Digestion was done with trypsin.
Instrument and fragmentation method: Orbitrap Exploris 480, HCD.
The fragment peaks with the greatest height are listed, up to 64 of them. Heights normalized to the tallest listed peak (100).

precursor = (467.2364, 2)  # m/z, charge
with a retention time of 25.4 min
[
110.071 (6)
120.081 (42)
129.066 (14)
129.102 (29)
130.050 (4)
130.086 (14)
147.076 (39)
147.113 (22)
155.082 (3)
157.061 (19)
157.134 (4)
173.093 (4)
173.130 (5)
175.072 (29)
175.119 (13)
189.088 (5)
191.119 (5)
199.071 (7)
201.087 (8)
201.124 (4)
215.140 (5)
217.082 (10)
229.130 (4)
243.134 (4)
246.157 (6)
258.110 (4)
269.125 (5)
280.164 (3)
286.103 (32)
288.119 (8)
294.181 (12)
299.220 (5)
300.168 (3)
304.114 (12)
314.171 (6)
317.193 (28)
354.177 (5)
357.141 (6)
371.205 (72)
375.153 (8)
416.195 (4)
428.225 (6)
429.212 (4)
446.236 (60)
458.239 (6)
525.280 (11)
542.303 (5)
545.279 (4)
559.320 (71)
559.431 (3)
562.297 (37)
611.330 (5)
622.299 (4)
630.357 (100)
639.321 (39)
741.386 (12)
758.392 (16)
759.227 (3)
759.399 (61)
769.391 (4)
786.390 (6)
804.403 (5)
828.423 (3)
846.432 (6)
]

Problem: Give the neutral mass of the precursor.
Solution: Taking the proton mass 1.00728 off the m/z and then multiplying by 2 gives 932.458 Da.

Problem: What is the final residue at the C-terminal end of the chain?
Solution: That is arginine (R).

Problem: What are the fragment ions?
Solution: y1 +R = 175.119 | y2 +A = 246.157 | y3 +A = 317.193 | y4 +E = 446.236 | y5 +L = 559.320 | y5^2 = 280.164 | y6 +A = 630.357 | y7 +E = 759.399 | y8 +S = 846.432 | b2 +SS = 175.072 | b3 +E = 304.114 | b4 +A = 375.153 | y2-17 = 229.130 | y3-17 = 300.168 | y4-18 = 428.225 | y4-17 = 429.212 | y7-18 = 741.386 | y8-18 = 828.423 | b2-18 = 157.061 | b3-18 = 286.103 | b4-18 = 357.141 | a2 = 147.076 | int. EA-28 = 173.093 | int. SE-28 = 189.088 | int. SE-18 = 199.071 | int. EA = 201.087 | int. LE-28 = 215.140 | int. SE = 217.082 | int. LE = 243.134 | int. SEA = 288.119 | int. EAL = 314.171

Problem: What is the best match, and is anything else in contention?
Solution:
#1 SSEALEAAR (99%)

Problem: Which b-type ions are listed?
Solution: b2, b3 and b4.